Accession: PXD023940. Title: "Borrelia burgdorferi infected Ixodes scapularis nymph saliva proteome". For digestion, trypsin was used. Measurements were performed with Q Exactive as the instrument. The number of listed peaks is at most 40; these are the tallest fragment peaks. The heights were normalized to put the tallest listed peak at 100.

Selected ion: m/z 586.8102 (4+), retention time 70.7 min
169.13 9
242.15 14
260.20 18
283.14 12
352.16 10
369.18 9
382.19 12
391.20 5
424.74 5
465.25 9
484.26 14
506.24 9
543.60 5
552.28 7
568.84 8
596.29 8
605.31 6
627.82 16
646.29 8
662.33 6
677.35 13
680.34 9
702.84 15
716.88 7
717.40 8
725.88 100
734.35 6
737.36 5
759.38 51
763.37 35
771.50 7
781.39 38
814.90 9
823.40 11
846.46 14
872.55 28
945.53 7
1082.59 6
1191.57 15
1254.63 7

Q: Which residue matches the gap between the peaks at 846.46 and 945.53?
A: Between the peaks lies a gap of 99.07, matching valine (V), for which the residue mass is 99.07.

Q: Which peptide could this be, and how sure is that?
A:
#1 VDHLSQTLPVGDHVETLQDLK | 99%

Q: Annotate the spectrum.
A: 242.15: internal-LQ, 260.20: y2, 352.16: b3, 369.18: internal-PVGD, 382.19: b7-H2O++, 391.20: b7++, 465.25: b4, 484.26: y13+++, 506.24: internal-PVGDH, 552.28: b5, 605.31: internal-PVGDHV, 627.82: y11++, 662.33: b6-H2O, 677.35: y12++, 680.34: b6, 716.88: y13-H2O++, 725.88: y13++, 763.37: b7-H2O, 781.39: b7, 846.46: y7, 945.53: y8, 1082.59: y9, 1254.63: y11

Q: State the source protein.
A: Hemelipoglycoprotein, putative (IscW_ISCW021709, B7Q406, Ixodes scapularis), residues 281 to 301.

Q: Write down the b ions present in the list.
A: b3, b4, b5, b6 and b7.

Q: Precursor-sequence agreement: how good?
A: Expected m/z 586.8090; deviation +2.0 ppm.